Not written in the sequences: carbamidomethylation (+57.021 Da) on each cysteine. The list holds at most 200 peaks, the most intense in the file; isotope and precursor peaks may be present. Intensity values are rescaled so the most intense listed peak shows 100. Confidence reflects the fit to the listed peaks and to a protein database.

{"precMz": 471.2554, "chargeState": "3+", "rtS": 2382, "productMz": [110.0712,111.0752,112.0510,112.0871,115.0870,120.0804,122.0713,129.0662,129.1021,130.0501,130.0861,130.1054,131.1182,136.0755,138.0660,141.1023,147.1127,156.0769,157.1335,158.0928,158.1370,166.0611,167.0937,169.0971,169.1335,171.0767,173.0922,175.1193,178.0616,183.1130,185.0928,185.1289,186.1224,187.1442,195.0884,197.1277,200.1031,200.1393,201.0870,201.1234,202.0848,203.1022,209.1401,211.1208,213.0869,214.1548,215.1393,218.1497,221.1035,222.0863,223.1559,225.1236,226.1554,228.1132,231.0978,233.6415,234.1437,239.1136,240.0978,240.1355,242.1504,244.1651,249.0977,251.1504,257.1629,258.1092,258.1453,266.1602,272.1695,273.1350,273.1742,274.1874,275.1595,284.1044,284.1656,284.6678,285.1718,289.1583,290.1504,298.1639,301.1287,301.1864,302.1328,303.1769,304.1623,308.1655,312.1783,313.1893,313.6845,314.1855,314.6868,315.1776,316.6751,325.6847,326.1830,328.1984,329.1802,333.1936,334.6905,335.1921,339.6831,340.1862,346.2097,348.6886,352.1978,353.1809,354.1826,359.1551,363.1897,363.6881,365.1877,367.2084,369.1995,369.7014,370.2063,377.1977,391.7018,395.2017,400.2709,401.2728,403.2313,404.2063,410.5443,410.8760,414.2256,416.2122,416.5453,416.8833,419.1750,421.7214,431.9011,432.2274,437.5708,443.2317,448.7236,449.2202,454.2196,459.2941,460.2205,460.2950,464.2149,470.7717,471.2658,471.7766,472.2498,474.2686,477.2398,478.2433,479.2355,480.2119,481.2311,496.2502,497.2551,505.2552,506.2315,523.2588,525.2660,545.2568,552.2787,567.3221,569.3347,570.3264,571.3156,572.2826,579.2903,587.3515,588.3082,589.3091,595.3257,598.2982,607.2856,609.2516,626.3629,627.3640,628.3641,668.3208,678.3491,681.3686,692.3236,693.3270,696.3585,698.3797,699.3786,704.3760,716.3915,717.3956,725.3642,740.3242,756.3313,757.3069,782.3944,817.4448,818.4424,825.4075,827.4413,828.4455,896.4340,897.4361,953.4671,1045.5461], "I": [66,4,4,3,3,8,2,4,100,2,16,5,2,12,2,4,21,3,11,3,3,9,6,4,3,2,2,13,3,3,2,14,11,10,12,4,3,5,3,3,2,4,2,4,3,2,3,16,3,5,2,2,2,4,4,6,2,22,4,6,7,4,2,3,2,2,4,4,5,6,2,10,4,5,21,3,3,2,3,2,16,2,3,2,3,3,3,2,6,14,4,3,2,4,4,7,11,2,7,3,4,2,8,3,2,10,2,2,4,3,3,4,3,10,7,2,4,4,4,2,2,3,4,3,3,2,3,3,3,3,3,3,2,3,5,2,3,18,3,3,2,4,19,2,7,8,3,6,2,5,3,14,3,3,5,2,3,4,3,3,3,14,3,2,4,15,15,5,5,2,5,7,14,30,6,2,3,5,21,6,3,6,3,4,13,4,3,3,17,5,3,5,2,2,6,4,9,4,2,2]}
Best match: THKEVTEQLQAK, probability 99%
Modified residues: none; Molecular formula: C60H102N18O21; Precursor error: -1.6 ppm; Backbone bonds with an ion: 11 of 11; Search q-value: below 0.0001; Species: Mus musculus; Observed mass: 1410.744 Da; Order not shown by the fragments: none
Interpreted peaks: 147.1127 -> y1 | 218.1497 -> y2 | 346.2097 -> y3 | 459.2941 -> y4 | 587.3515 -> y5 | 716.3915 -> y6 | 817.4448 -> y7 | 1045.5461 -> y9 | 437.5708 -> y11+++ | 239.1136 -> b2 | 367.2084 -> b3 | 496.2502 -> b4 | 595.3257 -> b5 | 298.1639 -> b5++ | 696.3585 -> b6 | 348.6886 -> b6++ | 825.4075 -> b7 | 953.4671 -> b8 | 477.2398 -> b8++ | 129.1021 -> y1-H2O | 130.0861 -> y1-NH3 | 200.1393 -> y2-H2O | 201.1234 -> y2-NH3 | 328.1984 -> y3-H2O | 329.1802 -> y3-NH3 | 570.3264 -> y5-NH3 | 698.3797 -> y6-H2O | 221.1035 -> b2-H2O | 478.2433 -> b4-H2O | 289.1583 -> b5-H2O++ | 678.3491 -> b6-H2O | 339.6831 -> b6-H2O++ | 404.2063 -> b7-H2O++ | 525.2660 -> b9-NH3++ | 211.1208 -> a2 | 567.3221 -> a5 | 313.1893 -> internal LQA | 359.1551 -> internal TEQ | 370.2063 -> internal QLQ | 395.2017 -> internal HKE | 110.0712 -> imm H | 111.0752 -> imm H iso1 | 130.1054 -> y1-H2O iso1 | 340.1862 -> b6-H2O++ iso1 | 460.2950 -> y4 iso1 | 497.2551 -> b4 iso1 | 699.3786 -> y6-H2O iso1 | 717.3956 -> y6 iso1 | 818.4424 -> y7 iso1
Likely co-fragmented peptide: YHTINGHNAEVR (3+, m/z 470.90): 175.1193 -> y1 | 274.1874 -> y2 | 301.1287 -> b2 | 403.2313 -> y3 | 474.2686 -> y4 | 588.3082 -> y5 | 725.3642 -> y6 | 782.3944 -> y7 | 896.4340 -> y8

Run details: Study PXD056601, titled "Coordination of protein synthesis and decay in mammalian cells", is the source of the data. Material from Mus musculus was analysed. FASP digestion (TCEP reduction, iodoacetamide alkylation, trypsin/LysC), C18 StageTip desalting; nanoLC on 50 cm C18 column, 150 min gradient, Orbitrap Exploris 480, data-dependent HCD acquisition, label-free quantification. Digest: trypsin. Note that the data were acquired on Orbitrap Exploris 480 with HCD fragmentation.